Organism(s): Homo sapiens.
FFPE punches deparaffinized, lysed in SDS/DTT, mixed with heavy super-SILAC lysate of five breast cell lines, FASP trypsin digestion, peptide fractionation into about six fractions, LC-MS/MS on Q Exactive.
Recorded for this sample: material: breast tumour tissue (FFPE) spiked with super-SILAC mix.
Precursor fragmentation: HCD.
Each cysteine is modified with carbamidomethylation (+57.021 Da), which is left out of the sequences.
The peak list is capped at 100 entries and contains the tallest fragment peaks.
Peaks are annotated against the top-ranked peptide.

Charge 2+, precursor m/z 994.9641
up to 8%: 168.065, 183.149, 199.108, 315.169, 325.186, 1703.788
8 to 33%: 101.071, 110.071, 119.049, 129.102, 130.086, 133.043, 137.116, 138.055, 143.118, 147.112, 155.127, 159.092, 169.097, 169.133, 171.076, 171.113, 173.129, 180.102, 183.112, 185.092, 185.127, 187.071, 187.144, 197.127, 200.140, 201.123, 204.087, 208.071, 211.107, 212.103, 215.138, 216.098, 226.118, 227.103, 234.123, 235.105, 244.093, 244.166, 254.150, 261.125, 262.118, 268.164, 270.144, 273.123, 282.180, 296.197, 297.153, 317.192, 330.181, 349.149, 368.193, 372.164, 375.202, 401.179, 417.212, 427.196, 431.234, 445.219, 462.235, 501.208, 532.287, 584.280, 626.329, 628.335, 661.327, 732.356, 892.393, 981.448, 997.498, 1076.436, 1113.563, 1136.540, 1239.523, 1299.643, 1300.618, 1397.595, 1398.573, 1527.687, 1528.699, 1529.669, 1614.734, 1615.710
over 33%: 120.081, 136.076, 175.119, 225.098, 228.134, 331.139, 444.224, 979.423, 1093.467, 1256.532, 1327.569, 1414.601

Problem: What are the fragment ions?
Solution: 120.081: immonium F, 133.043: immonium C(cam), 136.076: immonium Y, 173.129: internal-SL-CO, 175.119: y1, 183.112: internal-SL-H2O, 200.140: a2, 201.123: internal-SL, 211.107: b2-NH3, 216.098: internal-TN, 228.134: b2, 234.123: internal-NF-CO, 235.105: internal-FS, 262.118: internal-NF, 317.192: y3, 331.139: internal-NFS-H2O, 349.149: internal-NFS, 375.202: b3, 431.234: y4, 444.224: b4-H2O, 462.235: b4, 532.287: y5, 661.327: y6, 732.356: y7, 892.393: y8, 979.423: y9, 1076.436: y10-NH3, 1093.467: y10, 1256.532: y11, 1327.569: y12, 1414.601: y13, 1527.687: y14, 1528.699: y14 M+1

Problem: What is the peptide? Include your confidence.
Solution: INFSLSAYNSCAETNAAR - 99%

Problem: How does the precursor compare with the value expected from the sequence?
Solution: Theoretical m/z 994.9602; mass error +3.9 ppm.

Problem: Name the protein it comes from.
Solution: Carnitine O-acetyltransferase (CRAT, P43155), residues 585 to 602.

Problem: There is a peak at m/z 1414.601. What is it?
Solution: You are looking at y13 at m/z 1414.601, which corresponds to the last 13 residues (SAYNSCAETNAAR), charge 1+.